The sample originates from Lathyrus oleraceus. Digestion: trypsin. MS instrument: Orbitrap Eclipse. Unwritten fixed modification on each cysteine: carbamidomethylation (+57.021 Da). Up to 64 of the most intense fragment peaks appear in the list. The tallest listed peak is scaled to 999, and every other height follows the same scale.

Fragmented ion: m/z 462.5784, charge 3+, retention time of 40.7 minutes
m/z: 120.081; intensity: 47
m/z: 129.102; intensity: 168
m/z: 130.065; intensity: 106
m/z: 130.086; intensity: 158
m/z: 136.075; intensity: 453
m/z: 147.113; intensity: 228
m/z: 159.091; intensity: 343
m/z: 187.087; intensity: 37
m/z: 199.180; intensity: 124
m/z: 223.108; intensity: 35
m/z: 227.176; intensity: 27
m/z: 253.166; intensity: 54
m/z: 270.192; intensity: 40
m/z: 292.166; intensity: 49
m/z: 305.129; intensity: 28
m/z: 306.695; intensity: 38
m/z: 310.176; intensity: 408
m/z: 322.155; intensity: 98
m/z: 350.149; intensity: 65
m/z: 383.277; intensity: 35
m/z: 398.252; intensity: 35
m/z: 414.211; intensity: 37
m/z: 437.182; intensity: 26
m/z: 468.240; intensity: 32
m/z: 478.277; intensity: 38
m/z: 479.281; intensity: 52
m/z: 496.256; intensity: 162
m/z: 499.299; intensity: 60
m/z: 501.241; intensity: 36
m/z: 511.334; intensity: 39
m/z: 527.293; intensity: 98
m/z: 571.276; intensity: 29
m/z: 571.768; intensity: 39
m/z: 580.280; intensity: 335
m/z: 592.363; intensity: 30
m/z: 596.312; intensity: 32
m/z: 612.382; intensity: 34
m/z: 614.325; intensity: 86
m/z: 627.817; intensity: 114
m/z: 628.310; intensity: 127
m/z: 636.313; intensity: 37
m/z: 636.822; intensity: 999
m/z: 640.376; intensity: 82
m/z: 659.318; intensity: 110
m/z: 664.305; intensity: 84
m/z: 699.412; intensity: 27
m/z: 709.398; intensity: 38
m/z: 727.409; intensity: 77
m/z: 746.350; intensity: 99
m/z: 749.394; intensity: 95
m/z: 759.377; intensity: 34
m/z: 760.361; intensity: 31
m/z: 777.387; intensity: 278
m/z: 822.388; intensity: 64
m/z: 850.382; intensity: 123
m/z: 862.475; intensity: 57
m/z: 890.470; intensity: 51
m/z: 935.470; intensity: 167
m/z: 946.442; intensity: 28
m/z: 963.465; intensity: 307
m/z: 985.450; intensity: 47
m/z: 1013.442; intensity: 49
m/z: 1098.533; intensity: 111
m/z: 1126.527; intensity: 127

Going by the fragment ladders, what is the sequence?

The precursor, m/z 462.5784 with charge state 3+, has neutral mass 1384.713 Da.

Beginning at water plus a proton (19.018), read the y ions from the C-terminus:
y1 147.113: +128.095 = K
y2 310.176: +163.063 = Y
y3 496.256: +186.080 = W
y4 659.318: +163.062 = Y
y5 746.350: +87.032 = S
From the last y ion up to MH+: 639.37 = a stretch of undetermined residues

Series: b; read from: N-terminus; start: a proton (1.007):
b2 227.176: +226.169 = tentatively L/I + L/I
b3 383.277: +156.101 = R
b4 511.334: +128.057 = Q
b5 640.376: +129.042 = E
b6 727.409: +87.033 = S
b7 890.470: +163.061 = Y
The whole peptide (MH+ - H2O) lies 477.24 above the last b ion, matching a stretch of undetermined residues

From these steps alone: [226.169]RQESYWYK.

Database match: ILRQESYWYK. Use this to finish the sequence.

IL weighs 226.168, for the gap of 226.169.
Its calculated mass is 1384.714 Da, and the precursor gives 1384.713.

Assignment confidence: very high, 99%
Fragment ions: 147.113 y1+, 310.176 y2+, 496.256 y3+, 659.318 y4+, 746.350 y5+, 580.280 y8++, 636.822 y9++, 227.176 b2+, 383.277 b3+, 511.334 b4+, 640.376 b5+, 727.409 b6+, 890.470 b7+, 129.102 y1-H2O+, 130.086 y1-NH3+, 292.166 y2-H2O+, 985.450 y7-H2O+, 571.276 y8-H2O++, 571.768 y8-NH3++, 627.817 y9-H2O++, 628.310 y9-NH3++, 709.398 b6-H2O+, 199.180 a2+, 612.382 a5+, 699.412 a6+, 862.475 a7+, 270.192 internal LR, 322.155 internal YW-CO, 350.149 internal YW, 398.252 internal LRQ, 414.211 internal RQE, 437.182 internal SYW, 501.241 internal RQES, 527.293 internal LRQE, 136.075 immonium Y, 159.091 immonium W